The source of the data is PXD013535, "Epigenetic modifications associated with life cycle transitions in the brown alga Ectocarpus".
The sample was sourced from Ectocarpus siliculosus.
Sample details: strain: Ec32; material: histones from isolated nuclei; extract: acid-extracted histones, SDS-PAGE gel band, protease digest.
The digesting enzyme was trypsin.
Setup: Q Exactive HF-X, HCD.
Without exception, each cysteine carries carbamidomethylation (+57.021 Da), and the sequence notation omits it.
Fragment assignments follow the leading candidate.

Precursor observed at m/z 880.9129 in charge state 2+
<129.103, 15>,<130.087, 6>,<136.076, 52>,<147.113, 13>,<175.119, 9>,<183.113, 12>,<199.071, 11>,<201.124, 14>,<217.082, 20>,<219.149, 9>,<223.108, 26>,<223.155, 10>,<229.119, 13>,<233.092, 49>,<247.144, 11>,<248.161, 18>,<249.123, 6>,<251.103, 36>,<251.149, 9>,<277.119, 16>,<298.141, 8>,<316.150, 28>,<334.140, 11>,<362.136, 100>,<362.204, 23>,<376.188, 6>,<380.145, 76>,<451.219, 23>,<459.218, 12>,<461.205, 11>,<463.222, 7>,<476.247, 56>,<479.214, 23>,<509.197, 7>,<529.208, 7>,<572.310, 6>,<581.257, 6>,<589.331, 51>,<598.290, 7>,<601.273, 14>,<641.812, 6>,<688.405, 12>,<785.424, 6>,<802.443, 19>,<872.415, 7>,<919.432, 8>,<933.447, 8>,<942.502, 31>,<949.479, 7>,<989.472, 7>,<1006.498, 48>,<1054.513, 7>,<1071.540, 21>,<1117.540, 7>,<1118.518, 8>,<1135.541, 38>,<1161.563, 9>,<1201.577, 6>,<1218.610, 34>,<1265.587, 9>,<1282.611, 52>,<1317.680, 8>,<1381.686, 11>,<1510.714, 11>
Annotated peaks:
mz,ion
147.113,y1 +K
248.161,y2 +T
362.204,y3 +N
476.247,y4 +N
589.331,y5 +L
688.405,y6 +V
802.443,y7 +N
949.479,y8 +M[Oxidation]
1006.498,y9 +G
1135.541,y10 +E
1282.611,y11 +F
641.812,y11²⁺
1381.686,y12 +V
1510.714,y13 +E
251.103,b2 +YS
380.145,b3 +E
479.214,b4 +V
129.103,y1-H2O
130.087,y1-NH3
459.218,y4-NH3
572.310,y5-NH3
785.424,y7-NH3
942.502,y9-CH4SO
989.472,y9-NH3
1071.540,y10-CH4SO
1117.540,y10-H2O
1118.518,y10-NH3
1218.610,y11-CH4SO
1265.587,y11-NH3
1317.680,y12-CH4SO
233.092,b2-H2O
362.136,b3-H2O
461.205,b4-H2O
223.108,a2
451.219,a4
199.071,internal SE-H2O
201.124,internal EV-CO
217.082,internal SE
219.149,internal VF-CO
229.119,internal EV
247.144,internal VF
249.123,internal FE-CO
277.119,internal FE
298.141,internal SEV-H2O
316.150,internal SEV
334.140,internal FEG
376.188,internal EVF
463.222,internal SEVF
136.076,imm(Y)
Proposed peptide: YSEVFEGM[Oxidation]NVLNNTK
Confidence in the match: 0.99
Cleavages seen: 13 of 14; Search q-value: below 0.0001; Residues the ladder does not order: Y1-S2